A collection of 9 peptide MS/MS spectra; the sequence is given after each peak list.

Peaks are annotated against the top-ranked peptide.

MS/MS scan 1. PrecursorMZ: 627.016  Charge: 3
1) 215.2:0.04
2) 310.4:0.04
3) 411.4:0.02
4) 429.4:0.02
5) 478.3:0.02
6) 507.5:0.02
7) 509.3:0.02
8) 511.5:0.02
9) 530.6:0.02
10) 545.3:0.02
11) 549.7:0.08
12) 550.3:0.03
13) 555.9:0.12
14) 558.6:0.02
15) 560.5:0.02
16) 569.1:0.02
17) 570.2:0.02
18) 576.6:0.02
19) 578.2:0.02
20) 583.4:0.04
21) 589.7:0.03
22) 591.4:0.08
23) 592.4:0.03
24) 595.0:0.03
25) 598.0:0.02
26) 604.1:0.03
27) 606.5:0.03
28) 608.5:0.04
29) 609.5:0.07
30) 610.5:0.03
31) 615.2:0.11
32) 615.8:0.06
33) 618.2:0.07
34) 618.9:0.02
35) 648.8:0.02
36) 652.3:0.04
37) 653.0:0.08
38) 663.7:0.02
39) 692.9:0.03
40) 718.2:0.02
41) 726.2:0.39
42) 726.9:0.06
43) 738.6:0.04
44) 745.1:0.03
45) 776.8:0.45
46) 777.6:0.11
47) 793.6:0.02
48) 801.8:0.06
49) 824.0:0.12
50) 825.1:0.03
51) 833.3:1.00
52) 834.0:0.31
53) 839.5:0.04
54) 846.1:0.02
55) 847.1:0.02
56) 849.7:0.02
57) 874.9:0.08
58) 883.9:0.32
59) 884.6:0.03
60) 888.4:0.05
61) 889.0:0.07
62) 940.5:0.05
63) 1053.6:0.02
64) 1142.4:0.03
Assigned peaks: 215.2: b2, 429.4: b4, 530.6: y9 2+, 549.7: y14-H2O 3+, 555.9: y14 3+, 591.4: y5, 592.4: y5 iso1, 595.0: y10 2+, 652.3: y11 2+, 726.2: y12 2+, 776.8: y13 2+, 824.0: y14-H2O 2+, 833.3: y14 2+, 883.9: y15 2+
ID: ITLTFDENIIKPATFR 99%
Elemental formula: C87H139N21O25
Calculated mass: 1878.0251 Da

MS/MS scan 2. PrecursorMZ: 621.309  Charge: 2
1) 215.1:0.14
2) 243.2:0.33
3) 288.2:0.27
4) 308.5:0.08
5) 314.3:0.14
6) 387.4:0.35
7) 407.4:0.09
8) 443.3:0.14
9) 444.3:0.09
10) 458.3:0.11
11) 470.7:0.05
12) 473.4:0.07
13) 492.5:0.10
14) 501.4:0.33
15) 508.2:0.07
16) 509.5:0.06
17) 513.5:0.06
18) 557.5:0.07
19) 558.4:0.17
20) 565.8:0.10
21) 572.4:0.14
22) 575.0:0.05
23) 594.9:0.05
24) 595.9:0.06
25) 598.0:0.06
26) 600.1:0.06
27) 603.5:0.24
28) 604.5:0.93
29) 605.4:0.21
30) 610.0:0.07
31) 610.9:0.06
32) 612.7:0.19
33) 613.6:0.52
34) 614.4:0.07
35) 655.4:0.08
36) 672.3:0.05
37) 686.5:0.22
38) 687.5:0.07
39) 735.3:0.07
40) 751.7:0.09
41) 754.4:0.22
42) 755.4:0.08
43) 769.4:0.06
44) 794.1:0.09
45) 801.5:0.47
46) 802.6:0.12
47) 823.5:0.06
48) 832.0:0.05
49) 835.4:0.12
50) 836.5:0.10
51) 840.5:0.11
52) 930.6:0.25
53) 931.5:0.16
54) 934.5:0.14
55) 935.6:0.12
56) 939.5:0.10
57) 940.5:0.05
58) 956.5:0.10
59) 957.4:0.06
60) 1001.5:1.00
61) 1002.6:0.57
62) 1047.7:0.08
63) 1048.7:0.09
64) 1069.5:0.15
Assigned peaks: 407.4: b4, 508.2: b5, 603.5: b6-H2O, 835.4: y7, 934.5: y8, 1047.7: y9
ID: GHLVTLEDSDR 95%
Elemental formula: C51H84N16O20
Calculated mass: 1240.6048 Da

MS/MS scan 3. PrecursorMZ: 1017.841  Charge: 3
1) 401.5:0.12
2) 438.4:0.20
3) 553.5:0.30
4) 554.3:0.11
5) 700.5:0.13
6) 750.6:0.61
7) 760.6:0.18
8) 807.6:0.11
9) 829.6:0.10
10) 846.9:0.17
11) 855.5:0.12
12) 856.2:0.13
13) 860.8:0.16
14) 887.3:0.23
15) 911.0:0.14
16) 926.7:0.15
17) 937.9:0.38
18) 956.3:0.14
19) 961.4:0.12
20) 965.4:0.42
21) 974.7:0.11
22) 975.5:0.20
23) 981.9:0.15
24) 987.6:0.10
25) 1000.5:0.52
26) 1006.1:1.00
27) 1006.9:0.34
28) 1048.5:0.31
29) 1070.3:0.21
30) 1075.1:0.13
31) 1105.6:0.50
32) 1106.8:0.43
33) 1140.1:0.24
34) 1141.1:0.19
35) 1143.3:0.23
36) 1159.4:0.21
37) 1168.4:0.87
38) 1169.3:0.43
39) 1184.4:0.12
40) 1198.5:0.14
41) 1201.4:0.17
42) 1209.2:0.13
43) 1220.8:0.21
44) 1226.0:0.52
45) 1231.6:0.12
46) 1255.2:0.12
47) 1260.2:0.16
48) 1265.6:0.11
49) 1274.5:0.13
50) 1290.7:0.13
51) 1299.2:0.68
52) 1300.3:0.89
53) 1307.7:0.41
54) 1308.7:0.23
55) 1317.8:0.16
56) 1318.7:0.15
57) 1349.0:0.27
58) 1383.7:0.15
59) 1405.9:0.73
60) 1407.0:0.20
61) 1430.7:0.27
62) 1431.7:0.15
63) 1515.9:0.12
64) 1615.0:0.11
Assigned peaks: 553.5: y10 2+, 750.6: y6, 760.6: y14 2+, 807.6: b15-H2O 2+, 846.9: y16 2+, 987.6: b9-NH3, 1048.5: y9, 1075.1: y20 2+, 1105.6: y10, 1106.8: y10 iso1, 1168.4: y22 2+, 1220.8: y11, 1226.0: y23 2+, 1299.2: y24 2+, 1307.7: y12, 1308.7: y12 iso1, 1349.0: y25 2+, 1405.9: y26 2+, 1430.7: b27-NH3 2+ or b27-H2O 2+
ID: QINVFDGETVEKGDVISDGPSNPHDILR 98%
Elemental formula: C131H207N37O47
Calculated mass: 3050.4945 Da

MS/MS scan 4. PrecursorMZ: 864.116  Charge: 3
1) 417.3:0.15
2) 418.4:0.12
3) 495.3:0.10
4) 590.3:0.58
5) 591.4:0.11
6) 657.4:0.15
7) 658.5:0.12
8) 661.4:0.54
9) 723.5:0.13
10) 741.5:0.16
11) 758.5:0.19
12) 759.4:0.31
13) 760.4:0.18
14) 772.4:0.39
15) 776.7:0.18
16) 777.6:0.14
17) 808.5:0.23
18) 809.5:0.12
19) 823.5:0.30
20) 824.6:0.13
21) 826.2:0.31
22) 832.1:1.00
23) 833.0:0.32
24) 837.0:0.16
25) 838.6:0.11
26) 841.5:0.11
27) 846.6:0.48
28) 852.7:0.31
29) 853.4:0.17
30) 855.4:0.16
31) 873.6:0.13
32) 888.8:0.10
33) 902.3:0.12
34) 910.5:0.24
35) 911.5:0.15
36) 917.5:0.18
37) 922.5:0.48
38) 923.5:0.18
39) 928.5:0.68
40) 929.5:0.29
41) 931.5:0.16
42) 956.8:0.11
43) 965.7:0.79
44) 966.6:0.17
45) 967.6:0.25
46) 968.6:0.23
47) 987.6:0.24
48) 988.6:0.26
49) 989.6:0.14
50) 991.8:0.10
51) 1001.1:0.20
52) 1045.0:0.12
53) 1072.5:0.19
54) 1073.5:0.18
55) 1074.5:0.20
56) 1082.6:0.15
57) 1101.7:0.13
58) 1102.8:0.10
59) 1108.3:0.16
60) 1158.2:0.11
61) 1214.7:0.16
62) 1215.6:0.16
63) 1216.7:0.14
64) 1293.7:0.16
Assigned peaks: 590.3: y6, 591.4: y6 iso1, 657.4: b7, 661.4: y7, 758.5: b8, 808.5: y8, 809.5: y8 iso1, 826.2: b17-H2O 2+, 832.1: y16 2+, 888.8: y17 2+, 910.5: b10-H2O, 922.5: y9, 923.5: y9 iso1, 928.5: b10, 929.5: b10 iso1, 965.7: b19 2+, 967.6: y19 2+, 1001.1: b20 2+
ID: TNLTGGITGLPLESQSVNFAPTSASK 90%
Elemental formula: C112H184N30O40
Calculated mass: 2589.3286 Da

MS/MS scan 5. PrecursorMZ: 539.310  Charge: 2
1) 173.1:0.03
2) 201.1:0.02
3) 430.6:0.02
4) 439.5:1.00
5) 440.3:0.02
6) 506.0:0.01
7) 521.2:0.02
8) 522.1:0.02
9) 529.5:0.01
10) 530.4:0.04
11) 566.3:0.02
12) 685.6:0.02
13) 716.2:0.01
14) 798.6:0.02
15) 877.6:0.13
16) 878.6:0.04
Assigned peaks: 173.1: a2, 201.1: b2, 439.5: y7 2+, 530.4: parent-H2O 2+, 877.6: y7, 878.6: y7 iso1
ID: SIPTLMIFR 90%
Elemental formula: C50H84N12O12S
Calculated mass: 1076.6052 Da

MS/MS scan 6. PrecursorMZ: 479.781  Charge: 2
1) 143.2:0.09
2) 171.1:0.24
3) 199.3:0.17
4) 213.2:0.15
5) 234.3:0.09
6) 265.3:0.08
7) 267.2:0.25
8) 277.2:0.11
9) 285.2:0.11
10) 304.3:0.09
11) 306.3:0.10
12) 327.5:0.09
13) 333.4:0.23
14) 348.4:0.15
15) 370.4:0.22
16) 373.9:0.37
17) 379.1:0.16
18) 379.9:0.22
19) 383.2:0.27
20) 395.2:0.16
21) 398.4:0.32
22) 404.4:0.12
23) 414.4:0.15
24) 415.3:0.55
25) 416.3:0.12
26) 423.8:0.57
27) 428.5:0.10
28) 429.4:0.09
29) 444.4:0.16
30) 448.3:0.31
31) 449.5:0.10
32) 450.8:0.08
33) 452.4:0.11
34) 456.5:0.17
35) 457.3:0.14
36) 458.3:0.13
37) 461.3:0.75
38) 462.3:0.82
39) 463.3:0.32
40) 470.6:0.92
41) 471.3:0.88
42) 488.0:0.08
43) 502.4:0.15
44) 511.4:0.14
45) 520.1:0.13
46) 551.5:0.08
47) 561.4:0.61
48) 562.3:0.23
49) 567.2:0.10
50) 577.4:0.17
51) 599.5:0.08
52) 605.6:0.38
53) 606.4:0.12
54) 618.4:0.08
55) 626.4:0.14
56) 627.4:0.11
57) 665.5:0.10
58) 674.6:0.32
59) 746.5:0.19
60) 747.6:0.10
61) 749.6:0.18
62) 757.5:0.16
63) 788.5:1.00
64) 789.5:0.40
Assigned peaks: 143.2: a2, 171.1: b2, 234.3: y2, 267.2: b3-H2O, 285.2: b3, 333.4: y3, 398.4: b4, 444.4: y8 2+, 448.3: y4, 449.5: y4 iso1, 470.6: parent-H2O 2+, 511.4: b5, 561.4: y5, 562.3: y5 iso1, 626.4: b6, 674.6: y6, 788.5: y7, 789.5: y7 iso1
ID: AVNLLDVSK 99%
Elemental formula: C42H75N11O14
Calculated mass: 957.5495 Da

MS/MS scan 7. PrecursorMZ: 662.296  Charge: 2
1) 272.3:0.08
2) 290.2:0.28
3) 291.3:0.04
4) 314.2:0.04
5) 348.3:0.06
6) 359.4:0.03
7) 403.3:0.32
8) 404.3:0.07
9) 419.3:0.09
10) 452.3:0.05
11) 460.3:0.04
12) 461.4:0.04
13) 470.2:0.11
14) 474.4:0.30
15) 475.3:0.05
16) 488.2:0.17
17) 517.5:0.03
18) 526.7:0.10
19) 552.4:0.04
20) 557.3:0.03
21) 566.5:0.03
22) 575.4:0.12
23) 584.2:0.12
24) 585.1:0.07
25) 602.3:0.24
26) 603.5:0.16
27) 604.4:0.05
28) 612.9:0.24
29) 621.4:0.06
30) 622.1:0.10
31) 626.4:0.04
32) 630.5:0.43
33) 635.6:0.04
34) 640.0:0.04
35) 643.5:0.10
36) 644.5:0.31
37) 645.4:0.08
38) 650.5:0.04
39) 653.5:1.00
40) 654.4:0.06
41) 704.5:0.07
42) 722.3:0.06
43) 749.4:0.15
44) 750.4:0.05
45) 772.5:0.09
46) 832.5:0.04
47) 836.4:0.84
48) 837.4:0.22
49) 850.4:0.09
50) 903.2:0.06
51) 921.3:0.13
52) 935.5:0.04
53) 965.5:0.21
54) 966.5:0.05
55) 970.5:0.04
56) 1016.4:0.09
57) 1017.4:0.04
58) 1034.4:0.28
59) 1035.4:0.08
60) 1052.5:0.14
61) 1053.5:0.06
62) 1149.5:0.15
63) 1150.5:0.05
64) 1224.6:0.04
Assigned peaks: 272.3: b3 or y2-H2O, 290.2: y2, 403.3: y3, 404.3: y3 iso1, 460.3: a5, 470.2: b5-H2O, 474.4: y4, 475.3: y4 iso1, 488.2: b5, 526.7: y9 2+, 557.3: b6-H2O, 575.4: b6, 584.2: y10 2+, 602.3: y5, 612.9: y11 2+, 653.5: parent-H2O 2+, 722.3: b7, 749.4: y6, 750.4: y6 iso1, 832.5: b8-H2O, 836.4: y7, 837.4: y7 iso1, 850.4: b8, 921.3: b9, 965.5: y8, 966.5: y8 iso1, 1016.4: b10-H2O, 1034.4: b10, 1035.4: b10 iso1, 1052.5: y9, 1053.5: y9 iso1, 1149.5: b11, 1224.6: y11
ID: VGDSESM(ox)QAIDR 99%
Elemental formula: C51H86N16O23S
Calculated mass: 1322.5772 Da

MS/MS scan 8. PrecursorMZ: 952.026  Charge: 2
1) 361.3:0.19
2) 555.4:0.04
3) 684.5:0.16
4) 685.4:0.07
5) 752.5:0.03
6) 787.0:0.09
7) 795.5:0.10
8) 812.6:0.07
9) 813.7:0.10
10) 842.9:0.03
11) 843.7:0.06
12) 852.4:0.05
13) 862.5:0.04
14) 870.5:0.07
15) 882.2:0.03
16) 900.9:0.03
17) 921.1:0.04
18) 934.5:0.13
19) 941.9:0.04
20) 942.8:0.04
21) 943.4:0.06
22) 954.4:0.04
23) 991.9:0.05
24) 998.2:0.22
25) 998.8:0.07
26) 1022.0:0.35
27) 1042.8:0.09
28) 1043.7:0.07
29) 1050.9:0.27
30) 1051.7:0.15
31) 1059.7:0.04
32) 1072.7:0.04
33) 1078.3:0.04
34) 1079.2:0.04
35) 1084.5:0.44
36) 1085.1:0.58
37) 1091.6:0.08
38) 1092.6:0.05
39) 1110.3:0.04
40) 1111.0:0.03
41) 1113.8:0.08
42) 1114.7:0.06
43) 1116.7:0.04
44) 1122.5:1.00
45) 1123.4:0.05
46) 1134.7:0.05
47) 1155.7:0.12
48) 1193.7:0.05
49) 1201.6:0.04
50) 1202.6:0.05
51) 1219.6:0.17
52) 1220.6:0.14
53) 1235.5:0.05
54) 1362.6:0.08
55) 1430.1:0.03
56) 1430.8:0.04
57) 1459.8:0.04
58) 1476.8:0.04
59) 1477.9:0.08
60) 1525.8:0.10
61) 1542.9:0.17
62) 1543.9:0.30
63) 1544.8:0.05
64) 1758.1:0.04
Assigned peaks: 361.3: y3, 684.5: y6, 685.4: y6 iso1, 795.5: y14 2+ or y7-NH3, 812.6: y7, 934.5: a9, 1042.8: y9, 1043.7: y9 iso1, 1091.6: b10, 1092.6: b10 iso1, 1113.8: y10, 1114.7: y10 iso1, 1201.6: b11-H2O, 1202.6: b11-NH3, 1219.6: b11, 1220.6: b11 iso1, 1459.8: y13-NH3, 1476.8: y13, 1525.8: b14-NH3, 1542.9: b14
ID: TVLIDTM(ox)ATEQPIITIK 99%
Elemental formula: C84H147N19O28S
Calculated mass: 1902.0384 Da

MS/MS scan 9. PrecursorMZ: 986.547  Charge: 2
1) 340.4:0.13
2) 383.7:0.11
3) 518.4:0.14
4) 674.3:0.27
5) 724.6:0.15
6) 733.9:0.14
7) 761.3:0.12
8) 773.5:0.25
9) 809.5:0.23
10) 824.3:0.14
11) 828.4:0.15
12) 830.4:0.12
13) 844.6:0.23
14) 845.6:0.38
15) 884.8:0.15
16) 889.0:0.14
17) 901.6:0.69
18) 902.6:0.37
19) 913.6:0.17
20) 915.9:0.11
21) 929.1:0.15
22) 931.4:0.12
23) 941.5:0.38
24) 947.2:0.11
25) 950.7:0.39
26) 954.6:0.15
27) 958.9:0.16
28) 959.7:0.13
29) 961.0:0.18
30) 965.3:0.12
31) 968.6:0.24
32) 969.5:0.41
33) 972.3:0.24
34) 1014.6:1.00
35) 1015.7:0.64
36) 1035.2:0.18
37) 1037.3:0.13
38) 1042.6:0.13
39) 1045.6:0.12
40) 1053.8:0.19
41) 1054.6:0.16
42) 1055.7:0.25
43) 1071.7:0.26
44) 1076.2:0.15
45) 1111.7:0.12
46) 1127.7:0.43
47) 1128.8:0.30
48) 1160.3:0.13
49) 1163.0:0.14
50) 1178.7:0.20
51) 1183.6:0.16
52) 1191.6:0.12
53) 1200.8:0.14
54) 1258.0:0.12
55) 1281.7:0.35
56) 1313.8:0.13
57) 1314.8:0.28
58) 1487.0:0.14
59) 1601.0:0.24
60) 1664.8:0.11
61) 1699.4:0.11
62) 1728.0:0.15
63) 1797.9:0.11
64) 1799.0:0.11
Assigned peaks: 674.3: y6, 773.5: y7, 828.4: b8-NH3, 844.6: y8, 845.6: b8, 901.6: y9, 902.6: y9 iso1, 941.5: b9-NH3, 1014.6: y10, 1015.7: y10 iso1, 1071.7: b10, 1111.7: b11-NH3, 1127.7: y11, 1281.7: b13-NH3, 1313.8: y12, 1797.9: b18, 1799.0: b18 iso1
ID: STAIANTWIIGAVDSILAR 90%
Elemental formula: C88H146N24O27
Calculated mass: 1971.0789 Da

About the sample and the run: Organisms in this study: Bathymodiolus thermophilus and Bathymodiolus azoricus. Protein cleavage by trypsin. Fragment tolerance: 0.5 m/z.